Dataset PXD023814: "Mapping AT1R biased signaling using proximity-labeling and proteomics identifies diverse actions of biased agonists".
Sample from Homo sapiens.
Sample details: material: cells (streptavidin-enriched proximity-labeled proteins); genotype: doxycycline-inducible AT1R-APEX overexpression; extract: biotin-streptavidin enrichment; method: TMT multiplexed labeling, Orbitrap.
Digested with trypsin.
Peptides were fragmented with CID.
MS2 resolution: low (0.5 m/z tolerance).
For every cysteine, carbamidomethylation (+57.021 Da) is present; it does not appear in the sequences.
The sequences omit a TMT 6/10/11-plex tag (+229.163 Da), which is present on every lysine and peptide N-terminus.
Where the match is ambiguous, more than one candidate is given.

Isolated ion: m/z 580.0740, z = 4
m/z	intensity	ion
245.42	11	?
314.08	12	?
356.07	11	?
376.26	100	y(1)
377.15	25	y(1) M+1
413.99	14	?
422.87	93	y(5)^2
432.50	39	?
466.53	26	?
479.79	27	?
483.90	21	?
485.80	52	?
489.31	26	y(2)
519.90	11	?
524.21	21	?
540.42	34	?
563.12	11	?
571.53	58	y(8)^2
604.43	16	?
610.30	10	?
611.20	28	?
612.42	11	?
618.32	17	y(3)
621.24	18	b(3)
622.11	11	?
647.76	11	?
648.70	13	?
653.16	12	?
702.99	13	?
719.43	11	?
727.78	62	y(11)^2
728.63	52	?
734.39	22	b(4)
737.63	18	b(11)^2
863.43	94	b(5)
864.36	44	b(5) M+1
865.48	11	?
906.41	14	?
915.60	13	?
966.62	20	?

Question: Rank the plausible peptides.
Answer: YIDLEPDTPLSPEELK
Certainty: very high

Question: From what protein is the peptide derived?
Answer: Pleckstrin homology domain-containing family A member 6 (PLEKHA6, Q9Y2H5), residues 930 to 945.

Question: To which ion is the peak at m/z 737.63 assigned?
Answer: m/z 737.63 is assigned as b(11)^2, that is, the first 11 residues (YIDLEPDTPLS), charge 2+.

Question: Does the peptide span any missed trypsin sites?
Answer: Zero missed sites.

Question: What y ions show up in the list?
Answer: y1, y2, y3, y5, y8 and y11.